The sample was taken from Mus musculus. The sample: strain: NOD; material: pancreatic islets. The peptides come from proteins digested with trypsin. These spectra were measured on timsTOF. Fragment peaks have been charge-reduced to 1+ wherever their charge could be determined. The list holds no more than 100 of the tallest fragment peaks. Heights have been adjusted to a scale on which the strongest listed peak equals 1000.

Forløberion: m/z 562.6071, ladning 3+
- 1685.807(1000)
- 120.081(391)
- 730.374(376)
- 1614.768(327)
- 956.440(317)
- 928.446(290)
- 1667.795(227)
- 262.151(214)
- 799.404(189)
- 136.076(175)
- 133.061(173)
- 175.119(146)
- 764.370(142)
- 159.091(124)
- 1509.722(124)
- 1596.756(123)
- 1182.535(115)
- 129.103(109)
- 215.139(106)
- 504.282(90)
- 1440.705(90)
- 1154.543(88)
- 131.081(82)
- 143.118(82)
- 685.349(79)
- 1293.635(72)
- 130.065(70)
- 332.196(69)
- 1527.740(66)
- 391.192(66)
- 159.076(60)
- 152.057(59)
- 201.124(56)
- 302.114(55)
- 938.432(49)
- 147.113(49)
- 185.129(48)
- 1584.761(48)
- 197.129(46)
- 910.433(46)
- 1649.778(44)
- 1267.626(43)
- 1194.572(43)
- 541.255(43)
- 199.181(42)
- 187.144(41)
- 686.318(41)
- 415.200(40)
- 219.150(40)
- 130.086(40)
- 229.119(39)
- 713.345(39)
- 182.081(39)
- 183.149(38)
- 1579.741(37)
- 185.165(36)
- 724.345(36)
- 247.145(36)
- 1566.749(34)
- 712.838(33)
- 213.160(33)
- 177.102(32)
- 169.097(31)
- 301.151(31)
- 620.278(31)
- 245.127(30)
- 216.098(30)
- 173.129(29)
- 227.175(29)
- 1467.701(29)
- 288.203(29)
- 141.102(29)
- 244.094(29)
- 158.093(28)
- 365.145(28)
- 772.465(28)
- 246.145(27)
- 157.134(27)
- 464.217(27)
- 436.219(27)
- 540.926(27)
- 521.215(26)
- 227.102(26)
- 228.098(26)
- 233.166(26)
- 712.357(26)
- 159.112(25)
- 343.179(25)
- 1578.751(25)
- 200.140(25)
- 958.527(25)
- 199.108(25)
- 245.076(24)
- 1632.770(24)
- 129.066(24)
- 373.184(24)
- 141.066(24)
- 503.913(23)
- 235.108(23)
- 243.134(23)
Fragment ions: [(120.08, "imm. F"), (131.08, "a2"), (141.07, "b2-H2O"), (158.09, "y1-NH3"), (159.08, "b2"), (175.12, "y1"), (228.10, "b3-H2O"), (245.13, "y2-NH3"), (262.15, "y2"), (373.18, "y3-H2O"), (391.19, "y3"), (504.28, "y4"), (712.36, "y6-H2O"), (713.35, "y6-NH3"), (730.37, "y6"), (764.37, "y13++"), (928.45, "a9"), (938.43, "b9-H2O"), (956.44, "b9"), (1154.54, "a11"), (1182.54, "b11"), (1194.57, "y10"), (1293.64, "y11"), (1440.71, "y12"), (1509.72, "y13-H2O"), (1527.74, "y13"), (1596.76, "y14-H2O"), (1614.77, "y14"), (1685.81, "precursor")]
Suggested sequence: ASSFVLALEPELESR + a calcium ion in place of two protons (+37.947 Da) (site open)
Certainty: very likely
Source protein: Dolichyl-diphosphooligosaccharide--protein glycosyltransferase subunit 1 (Rpn1, Q91YQ5); Position in protein: 67-81; Protein's organism: Mus musculus; Precursor neutral mass: 1684.799 Da